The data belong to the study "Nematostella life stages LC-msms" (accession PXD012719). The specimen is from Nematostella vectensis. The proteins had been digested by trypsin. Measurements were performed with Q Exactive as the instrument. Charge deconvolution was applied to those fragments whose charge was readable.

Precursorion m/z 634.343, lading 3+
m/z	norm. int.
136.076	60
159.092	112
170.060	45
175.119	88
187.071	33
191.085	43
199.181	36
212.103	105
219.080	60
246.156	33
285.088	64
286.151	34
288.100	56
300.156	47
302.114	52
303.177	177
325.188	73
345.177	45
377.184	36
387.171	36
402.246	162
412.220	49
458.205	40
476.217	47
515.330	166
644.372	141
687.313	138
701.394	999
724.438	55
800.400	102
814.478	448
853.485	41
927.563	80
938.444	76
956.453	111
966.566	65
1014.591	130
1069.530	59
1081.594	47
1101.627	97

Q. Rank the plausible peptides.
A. {"MSSVAPNLSSLIGELVGAR": "almost certain"}

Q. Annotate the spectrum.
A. [(175.119, "y1"), (187.071, "int. GE"), (191.085, "a2"), (212.103, "int. PN"), (219.080, "b2"), (246.156, "y2"), (286.151, "y3-NH3"), (288.100, "b3-H2O"), (300.156, "int. IGE"), (303.177, "y3"), (325.188, "int. PNL"), (345.177, "int. SSVA"), (387.171, "b4-H2O"), (402.246, "y4"), (412.220, "int. PNLS"), (458.205, "b5-H2O"), (476.217, "b5"), (515.330, "y5"), (644.372, "y6"), (687.313, "b7"), (701.394, "y7"), (800.400, "b8"), (814.478, "y8"), (927.563, "y9"), (956.453, "b10-H2O"), (1014.591, "y10"), (1069.530, "b11-H2O"), (1101.627, "y11")]

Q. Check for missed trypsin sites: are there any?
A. There are none.